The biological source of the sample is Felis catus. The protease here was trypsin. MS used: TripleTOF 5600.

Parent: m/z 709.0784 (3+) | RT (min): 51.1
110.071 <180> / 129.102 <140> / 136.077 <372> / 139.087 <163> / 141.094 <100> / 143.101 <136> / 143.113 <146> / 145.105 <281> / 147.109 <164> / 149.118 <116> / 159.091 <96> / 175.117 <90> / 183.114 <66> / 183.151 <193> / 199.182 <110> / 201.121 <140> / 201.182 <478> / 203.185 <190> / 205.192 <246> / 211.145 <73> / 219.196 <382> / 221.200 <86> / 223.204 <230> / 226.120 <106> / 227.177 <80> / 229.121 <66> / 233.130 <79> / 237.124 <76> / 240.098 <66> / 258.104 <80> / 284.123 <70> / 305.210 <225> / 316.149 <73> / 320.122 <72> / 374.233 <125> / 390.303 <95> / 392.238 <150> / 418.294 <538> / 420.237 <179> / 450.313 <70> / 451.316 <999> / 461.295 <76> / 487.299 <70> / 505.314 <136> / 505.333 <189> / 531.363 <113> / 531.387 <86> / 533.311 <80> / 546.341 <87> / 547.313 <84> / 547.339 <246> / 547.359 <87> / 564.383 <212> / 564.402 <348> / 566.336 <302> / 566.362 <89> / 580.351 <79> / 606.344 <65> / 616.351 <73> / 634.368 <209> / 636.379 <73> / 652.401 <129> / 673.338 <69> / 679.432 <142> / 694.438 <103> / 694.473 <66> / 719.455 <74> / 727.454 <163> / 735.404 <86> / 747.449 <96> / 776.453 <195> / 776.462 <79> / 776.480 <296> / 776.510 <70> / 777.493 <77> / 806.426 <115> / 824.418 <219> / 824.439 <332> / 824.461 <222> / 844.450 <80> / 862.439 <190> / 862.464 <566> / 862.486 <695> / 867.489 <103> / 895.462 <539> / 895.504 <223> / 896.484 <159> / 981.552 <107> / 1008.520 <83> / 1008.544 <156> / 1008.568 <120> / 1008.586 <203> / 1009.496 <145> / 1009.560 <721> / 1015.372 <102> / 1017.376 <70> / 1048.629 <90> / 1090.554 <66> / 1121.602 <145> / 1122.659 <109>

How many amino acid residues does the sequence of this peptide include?
Length: 14 residues.

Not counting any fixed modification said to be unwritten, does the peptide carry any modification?
Yes. Reportable: an iTRAQ 8-plex tag on the N-terminus and an iTRAQ 8-plex tag on K14.

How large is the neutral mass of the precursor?
That works out to 2124.213 Da: (m/z − 1.00728) × 3.

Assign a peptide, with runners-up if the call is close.
#1 (itraq8)-SIFGDALLIDPLDK(itraq8) (confidence 0.99)

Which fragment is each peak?
whole tag 305.210
b1 392.238
y1 451.316
b2 505.333
y2 566.336
b3 652.401
y3 679.432
y4 776.480
b5-H2O 806.426
b5 824.439
y13 2+ 867.489
b7 1008.568

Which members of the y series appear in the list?
y1, y2, y3, y4 and y13.

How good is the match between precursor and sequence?
Expected m/z 709.0837; deviation -7.4 ppm.

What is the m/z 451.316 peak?
m/z 451.316 is identified as y1, representing the last residue (K), charge 1+.